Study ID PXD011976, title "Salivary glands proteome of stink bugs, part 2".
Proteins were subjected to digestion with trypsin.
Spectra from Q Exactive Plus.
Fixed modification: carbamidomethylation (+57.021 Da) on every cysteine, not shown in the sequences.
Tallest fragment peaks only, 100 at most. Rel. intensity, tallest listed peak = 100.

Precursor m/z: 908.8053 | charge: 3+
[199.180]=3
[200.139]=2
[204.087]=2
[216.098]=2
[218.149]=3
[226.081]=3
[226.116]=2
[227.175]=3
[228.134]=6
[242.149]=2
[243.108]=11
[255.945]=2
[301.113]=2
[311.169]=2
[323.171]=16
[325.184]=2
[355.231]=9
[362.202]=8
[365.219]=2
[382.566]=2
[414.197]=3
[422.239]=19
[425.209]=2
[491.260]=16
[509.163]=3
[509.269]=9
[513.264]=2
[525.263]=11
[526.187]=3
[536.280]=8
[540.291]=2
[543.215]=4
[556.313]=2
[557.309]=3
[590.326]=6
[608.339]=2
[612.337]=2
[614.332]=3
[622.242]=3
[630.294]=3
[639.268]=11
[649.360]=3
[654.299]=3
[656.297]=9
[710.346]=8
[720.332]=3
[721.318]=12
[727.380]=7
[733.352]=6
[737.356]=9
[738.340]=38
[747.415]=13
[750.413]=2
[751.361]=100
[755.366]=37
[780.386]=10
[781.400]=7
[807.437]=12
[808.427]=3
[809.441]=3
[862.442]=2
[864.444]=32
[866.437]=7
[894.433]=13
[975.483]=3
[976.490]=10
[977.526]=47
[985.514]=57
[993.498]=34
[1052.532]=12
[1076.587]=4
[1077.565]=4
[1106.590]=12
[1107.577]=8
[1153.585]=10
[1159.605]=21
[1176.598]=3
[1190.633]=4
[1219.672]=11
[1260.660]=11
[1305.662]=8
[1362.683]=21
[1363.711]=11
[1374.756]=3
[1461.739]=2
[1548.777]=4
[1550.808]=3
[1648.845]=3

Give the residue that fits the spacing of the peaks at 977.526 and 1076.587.
Difference 99.061, in line with valine (V) (residue mass 99.068).

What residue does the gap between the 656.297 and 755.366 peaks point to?
Observed 99.069, residue mass 99.068, matched to valine (V).

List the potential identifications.
NQNGELVPPQVSVGDNVLLPEYGGTK [highly likely, 90%]

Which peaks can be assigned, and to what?
199.180: internal LL-CO
200.139: internal QV-CO
216.098: internal GGT
226.081: b2-NH3+
226.116: internal PQ
227.175: internal LL
228.134: internal QV
243.108: b2+
301.113: internal NGE
323.171: internal PPQ
325.184: internal PQV
362.202: y4+
414.197: internal NGEL
422.239: internal VPPQ
509.269: internal PPQVS
525.263: y5+
526.187: b5-NH3+
543.215: b5+
608.339: internal PPQVSV
639.268: b6-NH3+
654.299: y6+
656.297: b6+
733.352: y7-H2O+
737.356: b7-H2O+
738.340: b7-NH3+
751.361: y7+
755.366: b7+
864.444: y8+
977.526: y9+
985.514: y19++
1076.587: y10+
1176.598: b11+
1190.633: y11+
1305.662: y12+
1362.683: b13+
1461.739: y14+
1548.777: y15+

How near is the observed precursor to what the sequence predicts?
Computed m/z 908.7995, giving +6.4 ppm error.